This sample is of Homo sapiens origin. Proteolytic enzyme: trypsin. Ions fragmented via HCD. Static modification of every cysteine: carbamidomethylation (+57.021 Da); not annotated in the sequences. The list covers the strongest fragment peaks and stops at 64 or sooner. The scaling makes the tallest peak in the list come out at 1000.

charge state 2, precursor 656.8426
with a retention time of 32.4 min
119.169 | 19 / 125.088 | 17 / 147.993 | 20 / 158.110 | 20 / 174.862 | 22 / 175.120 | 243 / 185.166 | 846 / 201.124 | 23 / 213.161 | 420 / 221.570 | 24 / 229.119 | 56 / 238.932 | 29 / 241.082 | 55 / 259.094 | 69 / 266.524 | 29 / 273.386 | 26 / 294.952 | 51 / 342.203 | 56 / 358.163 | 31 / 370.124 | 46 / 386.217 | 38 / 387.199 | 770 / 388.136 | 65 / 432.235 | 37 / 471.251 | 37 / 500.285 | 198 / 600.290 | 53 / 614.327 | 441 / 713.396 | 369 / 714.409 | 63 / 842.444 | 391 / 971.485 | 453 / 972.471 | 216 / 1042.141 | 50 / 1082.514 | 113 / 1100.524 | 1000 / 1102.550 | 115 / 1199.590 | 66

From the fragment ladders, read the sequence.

For precursor m/z 656.8426 and charge 2+: neutral mass 1311.671 Da.

The y ladder begins at 19.018 (water plus a proton) and is read from the C-terminus:
y1 175.120: +156.102 = R
y3 387.199: +212.079 = maybe D + P; order not shown
y4 500.285: +113.086 = L/I
y5 614.327: +114.042 = N
y6 713.396: +99.069 = V
y7 842.444: +129.048 = E
y8 971.485: +129.041 = E
y9 1100.524: +129.039 = E
y10 1199.590: +99.066 = V
Gap between the last y ion and the whole peptide (MH+): 113.09 = L/I

The b ions, taken from the N-terminus, build up from a proton (1.007):
b2 213.161: +212.154 = maybe L/I + V; order not shown
b3 342.203: +129.042 = E
b4 471.251: +129.048 = E
b5 600.290: +129.039 = E

Result: LVEEEVNL[gap 212.079]R, incomplete where a mass is shown. Leu and Ile weigh the same, so both are written L.

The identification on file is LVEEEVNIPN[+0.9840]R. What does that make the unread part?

212.079: PN[+0.9840], 212.080 by calculation
Peptide mass: 1311.667 Da (calculated).

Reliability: 0.99
Identified fragments: y1 175.120, a2 185.166, VE-CO internal 201.124, b2 213.161, VE internal 229.119, EE-H2O internal 241.082, EE internal 259.094, b3 342.203, VEE internal 358.163, EEE-H2O internal 370.124, y3 387.199, EEE internal 388.136, b4 471.251, y4 500.285, b5 600.290, y5 614.327, y6 713.396, y7 842.444, y8 971.485, y9-H2O 1082.514, y9 1100.524, y10 1199.590